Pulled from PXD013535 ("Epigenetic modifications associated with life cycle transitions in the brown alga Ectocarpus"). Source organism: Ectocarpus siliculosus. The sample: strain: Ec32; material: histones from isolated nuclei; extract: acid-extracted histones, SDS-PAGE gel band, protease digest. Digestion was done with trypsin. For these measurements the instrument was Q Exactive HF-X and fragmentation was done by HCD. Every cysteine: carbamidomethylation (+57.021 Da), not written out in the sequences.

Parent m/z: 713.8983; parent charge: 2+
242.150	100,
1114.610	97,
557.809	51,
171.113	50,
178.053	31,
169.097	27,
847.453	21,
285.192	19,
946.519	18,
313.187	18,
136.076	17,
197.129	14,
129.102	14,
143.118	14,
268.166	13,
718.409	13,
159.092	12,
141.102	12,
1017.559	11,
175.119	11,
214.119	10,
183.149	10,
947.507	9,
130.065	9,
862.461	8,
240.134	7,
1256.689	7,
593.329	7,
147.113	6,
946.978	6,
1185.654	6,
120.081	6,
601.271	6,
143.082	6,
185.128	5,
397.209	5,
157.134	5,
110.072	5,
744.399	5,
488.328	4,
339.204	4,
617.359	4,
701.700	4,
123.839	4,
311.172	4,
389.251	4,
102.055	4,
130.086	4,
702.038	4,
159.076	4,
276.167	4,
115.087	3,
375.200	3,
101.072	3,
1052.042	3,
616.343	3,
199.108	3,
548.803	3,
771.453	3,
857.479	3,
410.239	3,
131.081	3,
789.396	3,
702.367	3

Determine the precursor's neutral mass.
The m/z less the proton mass (1.00728), all multiplied by 2, is 1425.782 Da.

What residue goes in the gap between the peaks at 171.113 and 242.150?
Gap 71.037: alanine (A), residue mass 71.037.

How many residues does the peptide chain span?
Its length is 14 residues.

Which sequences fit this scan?
VAAAPAVETEVLTR
Match confidence: firm, 99%

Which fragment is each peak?
ion	m/z
imm(E)	102.06
int. AA-CO	115.09
int. AP-CO	141.10
int. AA	143.08
a2	143.12
int. AP	169.10
b2	171.11
y1	175.12
int. AAA	214.12
int. AAP	240.13
b3	242.15
int. PAV	268.17
y2	276.17
a4	285.19
int. AAAP	311.17
b4	313.19
int. APAV	339.20
y3	389.25
int. PAVE	397.21
b5	410.24
y10-H2O++	548.80
y10++	557.81
y11++	593.33
y5	617.36
y6	718.41
y7	847.45
y8	946.52
y9	1017.56
y10	1114.61
y11	1185.65
y12	1256.69